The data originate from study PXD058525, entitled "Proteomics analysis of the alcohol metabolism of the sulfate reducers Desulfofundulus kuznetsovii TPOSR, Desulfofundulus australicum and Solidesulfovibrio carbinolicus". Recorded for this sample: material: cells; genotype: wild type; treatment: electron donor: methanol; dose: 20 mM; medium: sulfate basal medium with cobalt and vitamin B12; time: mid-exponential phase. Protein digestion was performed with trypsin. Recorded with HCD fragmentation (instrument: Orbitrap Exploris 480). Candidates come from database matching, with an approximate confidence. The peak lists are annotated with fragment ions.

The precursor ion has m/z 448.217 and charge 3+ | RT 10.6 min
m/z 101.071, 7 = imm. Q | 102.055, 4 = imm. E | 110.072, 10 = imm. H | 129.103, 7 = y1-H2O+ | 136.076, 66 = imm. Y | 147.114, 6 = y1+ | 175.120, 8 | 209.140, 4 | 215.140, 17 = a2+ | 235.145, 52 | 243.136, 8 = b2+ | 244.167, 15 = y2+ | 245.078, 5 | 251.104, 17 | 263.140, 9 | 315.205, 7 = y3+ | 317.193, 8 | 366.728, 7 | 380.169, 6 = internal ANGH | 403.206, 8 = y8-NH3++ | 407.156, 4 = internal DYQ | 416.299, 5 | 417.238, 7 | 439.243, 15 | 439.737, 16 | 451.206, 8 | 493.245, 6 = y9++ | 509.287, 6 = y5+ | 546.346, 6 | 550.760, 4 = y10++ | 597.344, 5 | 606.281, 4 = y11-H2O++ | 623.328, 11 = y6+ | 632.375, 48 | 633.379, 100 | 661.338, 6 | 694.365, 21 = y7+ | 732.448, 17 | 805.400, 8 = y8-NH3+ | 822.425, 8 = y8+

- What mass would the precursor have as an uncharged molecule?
  The calculation (m/z − 1.00728) × 3 returns 1341.629 Da.

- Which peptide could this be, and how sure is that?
  IEDYQANGHAPK [probable]

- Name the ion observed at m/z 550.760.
  Ion: y10++. m/z: 550.760. Corresponds to the last 10 residues (DYQANGHAPK), charge 2+.

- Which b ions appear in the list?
  b2.

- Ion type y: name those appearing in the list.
  y1, y2, y3, y5, y6, y7, y8, y9 and y10.

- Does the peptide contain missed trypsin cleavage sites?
  It has none.